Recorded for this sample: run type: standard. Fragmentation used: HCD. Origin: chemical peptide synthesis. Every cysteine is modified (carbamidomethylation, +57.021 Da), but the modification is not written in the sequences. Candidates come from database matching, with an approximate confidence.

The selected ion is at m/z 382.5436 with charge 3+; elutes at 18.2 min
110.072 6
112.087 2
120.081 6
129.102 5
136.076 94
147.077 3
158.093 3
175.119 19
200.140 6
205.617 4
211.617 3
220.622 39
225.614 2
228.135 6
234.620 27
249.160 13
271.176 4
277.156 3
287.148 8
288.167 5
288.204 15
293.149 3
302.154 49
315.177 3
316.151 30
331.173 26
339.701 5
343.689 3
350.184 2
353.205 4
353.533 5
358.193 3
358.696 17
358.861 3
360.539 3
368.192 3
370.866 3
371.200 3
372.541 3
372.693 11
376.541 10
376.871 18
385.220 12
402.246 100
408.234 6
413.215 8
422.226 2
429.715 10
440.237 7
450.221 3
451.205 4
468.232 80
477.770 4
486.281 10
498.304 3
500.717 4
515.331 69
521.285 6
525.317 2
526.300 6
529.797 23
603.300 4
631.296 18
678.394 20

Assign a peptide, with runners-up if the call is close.
* SSRHYLNIR (confidence 99%)

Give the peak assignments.
402.25 -> y3; 136.08 -> imm(Y); 468.23 -> b4; 515.33 -> y4; 316.15 -> b5++; 234.62 -> b4++; 331.17 -> b3; 529.80 -> y8++; 678.39 -> y5; 175.12 -> y1; 631.30 -> b5; 376.87 -> prec-NH3+++; 288.20 -> y2; 249.16 -> int(YL-CO); 385.22 -> y3-NH3; 372.69 -> b6++; 429.72 -> b7++; 376.54 -> prec-H2O+++; 486.28 -> y7++; 440.24 -> a4; 228.14 -> int(LN); 110.07 -> imm(H); 521.29 -> y8-NH3++; 408.23 -> y6++; 200.14 -> int(LN-CO); 339.70 -> y5++; 353.53 -> y8+++; 451.21 -> b4-NH3; 271.18 -> y2-NH3; 603.30 -> a5; 477.77 -> y7-NH3++; 277.16 -> int(YL); 498.30 -> y4-NH3; 147.08 -> a2; 450.22 -> b4-H2O; 158.09 -> y1-NH3; 112.09 -> imm(R-NH3); 225.61 -> b4-H2O++